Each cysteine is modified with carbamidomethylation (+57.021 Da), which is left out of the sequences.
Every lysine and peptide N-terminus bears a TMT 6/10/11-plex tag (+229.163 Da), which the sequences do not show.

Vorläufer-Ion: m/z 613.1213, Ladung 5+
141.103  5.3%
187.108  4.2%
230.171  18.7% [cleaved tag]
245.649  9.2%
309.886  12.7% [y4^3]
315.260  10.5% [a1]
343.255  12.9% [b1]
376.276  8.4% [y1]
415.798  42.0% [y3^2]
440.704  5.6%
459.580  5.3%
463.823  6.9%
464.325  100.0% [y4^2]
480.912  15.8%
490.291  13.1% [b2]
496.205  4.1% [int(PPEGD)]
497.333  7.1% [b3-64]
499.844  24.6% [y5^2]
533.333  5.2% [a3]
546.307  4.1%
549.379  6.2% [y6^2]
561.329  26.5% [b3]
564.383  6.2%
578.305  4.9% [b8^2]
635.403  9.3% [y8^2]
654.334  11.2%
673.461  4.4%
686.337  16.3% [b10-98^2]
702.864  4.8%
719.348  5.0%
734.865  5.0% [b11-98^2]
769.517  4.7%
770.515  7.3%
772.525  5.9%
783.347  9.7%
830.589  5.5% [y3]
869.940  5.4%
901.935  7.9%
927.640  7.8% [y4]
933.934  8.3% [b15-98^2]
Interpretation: IM[Oxidation]APPERDM[Oxidation]S[Phospho]PPEGDVAPPKK
ID confidence: confident, 99%
Close rivals: n/a
PTMs: oxidation on M2, oxidation on M9 and phosphorylation on S10
Formula: C122[13C]12H221N29[15N]3O42PS2
Share of listed intensity explained: 73%
Backbone bonds with an ion: 10 of 20
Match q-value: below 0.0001
From protein: Capping protein inhibiting regulator of actin like (Cracdl, E9Q3M9)
Neutral mass: 3060.570 Da
Order not fixed by the main ion series: P4-D8, M9-E13, G14-D15, P19-K20

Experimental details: The biological source of the sample is Mus musculus. Recorded for this sample: method: TMT labelled, phosphopeptide enrichment, LC-MS/MS. Enzyme used for proteolysis: trypsin. Dissociation method: HCD.